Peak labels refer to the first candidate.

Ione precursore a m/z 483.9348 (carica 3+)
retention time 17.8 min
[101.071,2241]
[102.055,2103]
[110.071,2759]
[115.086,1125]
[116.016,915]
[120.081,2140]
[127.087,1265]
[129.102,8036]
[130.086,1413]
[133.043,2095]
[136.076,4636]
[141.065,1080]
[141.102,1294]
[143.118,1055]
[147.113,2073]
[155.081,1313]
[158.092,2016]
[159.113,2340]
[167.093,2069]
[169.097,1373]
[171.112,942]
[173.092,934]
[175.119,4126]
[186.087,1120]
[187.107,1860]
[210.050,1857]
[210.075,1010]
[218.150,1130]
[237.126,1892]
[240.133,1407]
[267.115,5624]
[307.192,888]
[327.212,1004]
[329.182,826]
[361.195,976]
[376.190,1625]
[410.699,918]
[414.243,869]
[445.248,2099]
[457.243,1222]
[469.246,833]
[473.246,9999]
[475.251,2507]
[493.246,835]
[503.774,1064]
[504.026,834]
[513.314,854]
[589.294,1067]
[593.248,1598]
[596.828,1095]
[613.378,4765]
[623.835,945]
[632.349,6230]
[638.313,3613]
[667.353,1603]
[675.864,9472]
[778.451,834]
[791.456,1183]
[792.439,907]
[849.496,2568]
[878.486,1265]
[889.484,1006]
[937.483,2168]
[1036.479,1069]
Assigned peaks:
  175.12 y1+
  376.19 y4+
  473.25 y5+
  237.13 y5++
  937.48 y10+
  469.25 y10++
  596.83 y12++
  632.35 y13++
  675.86 y14++
  187.11 b2+
  513.31 b5+
  778.45 b8+
  849.50 b9+
  158.09 y1-NH3+
  623.84 y13-NH3++
  667.35 y14-NH3++
  169.10 b2-H2O+
  240.13 b3-H2O+
  159.11 a2+
  327.21 int AVR
  414.24 int SAVR
  101.07 imm Q
Peptide: VSAVRPPAAQPGSGR (near certain, 99%)
Modified residues: none
Precursor mass error: -1.5 ppm
Share of listed intensity explained: 43%
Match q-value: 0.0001
Species: Toxoplasma gondii
Observed mass: 1448.783 Da

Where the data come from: The sample was sourced from Toxoplasma gondii GT1. Proteins were digested with trypsin. What were the spectra measured on? Q Exactive.